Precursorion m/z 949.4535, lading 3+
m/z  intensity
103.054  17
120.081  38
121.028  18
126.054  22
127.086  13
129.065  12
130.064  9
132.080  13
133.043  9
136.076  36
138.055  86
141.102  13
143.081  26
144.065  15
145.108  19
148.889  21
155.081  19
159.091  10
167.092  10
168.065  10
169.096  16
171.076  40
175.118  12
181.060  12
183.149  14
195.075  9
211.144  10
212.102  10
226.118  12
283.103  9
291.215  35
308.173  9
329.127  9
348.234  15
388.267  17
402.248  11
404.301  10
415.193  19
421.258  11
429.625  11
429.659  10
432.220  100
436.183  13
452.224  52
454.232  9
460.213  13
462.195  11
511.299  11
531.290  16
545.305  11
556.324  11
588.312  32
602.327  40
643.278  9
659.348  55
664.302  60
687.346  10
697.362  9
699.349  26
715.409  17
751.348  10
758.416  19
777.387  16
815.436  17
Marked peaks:
ion	m/z
y1	175.118
y3	452.224
y5	664.302
y6	777.387
b1	308.173
b2	421.258
b4	699.349
a3	556.324
immonium C(cam)	133.043
immonium Y	136.076
intact tag	145.108
Possible sequences:
1) (+144.10)-YIYDQC(+57.02)PAVAGYGPIEQLPDYNR - highly likely, 90%
Modifications: an iTRAQ 4-plex tag on the N-terminus and carbamidomethylation on C6 | Calculated monoisotopic mass: 2845.3503 Da | Precursor mass error: -4.1 ppm | Intensity explained: 20% | Order not shown by the fragments: Y3-D4, Q5-Q17, P19-D20, Y21-N22

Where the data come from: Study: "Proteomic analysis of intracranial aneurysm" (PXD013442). Material from Homo sapiens was analysed. Sample details: material: brain vessel tissue; groups in itraq mix: control and three intracranial aneurysm subgroups (pooled). Enzyme used for proteolysis: trypsin. The peptide ions were fragmented by HCD; the mass spectrometer was LTQ Orbitrap.